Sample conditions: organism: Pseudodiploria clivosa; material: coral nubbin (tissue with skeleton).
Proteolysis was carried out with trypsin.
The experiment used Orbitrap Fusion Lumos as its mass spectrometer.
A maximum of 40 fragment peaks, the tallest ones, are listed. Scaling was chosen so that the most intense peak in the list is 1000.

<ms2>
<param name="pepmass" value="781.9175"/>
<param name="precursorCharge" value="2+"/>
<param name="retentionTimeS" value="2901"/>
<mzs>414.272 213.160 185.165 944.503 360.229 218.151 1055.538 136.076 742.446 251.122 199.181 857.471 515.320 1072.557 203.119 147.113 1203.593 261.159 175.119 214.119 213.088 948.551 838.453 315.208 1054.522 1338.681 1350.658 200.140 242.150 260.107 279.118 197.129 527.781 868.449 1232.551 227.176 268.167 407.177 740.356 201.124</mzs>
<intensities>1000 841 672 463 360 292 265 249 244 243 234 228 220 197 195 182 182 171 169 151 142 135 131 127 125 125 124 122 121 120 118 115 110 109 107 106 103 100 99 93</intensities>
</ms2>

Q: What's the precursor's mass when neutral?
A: 1561.820 Da. Working: subtract the proton mass 1.00728 from the m/z, then multiply by 2.

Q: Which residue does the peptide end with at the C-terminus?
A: It is lysine (K).

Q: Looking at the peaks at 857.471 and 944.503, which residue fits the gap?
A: Gap: 87.032 | Match: serine (S) | Residue mass: 87.032

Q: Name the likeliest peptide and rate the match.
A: VLFMQSDGGLTPVAK
Confidence in the match: firm, 99%

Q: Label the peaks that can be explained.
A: y1 147.113; y2 218.151; y4 414.272; y5 515.320; y8 742.446; y9 857.471; y10 944.503; y11 1072.557; y12 1203.593; y13 1350.658; b2 213.160; b3 360.229; y2-H2O 200.140; y2-NH3 201.124; y11-NH3 1055.538; y11-H2O^2 527.781; a2 185.165; int(PV) 197.129; int(FM-CO) 251.122; int(MQ) 260.107; int(LF) 261.159; int(PVA) 268.167; int(FM) 279.118; int(FMQ) 407.177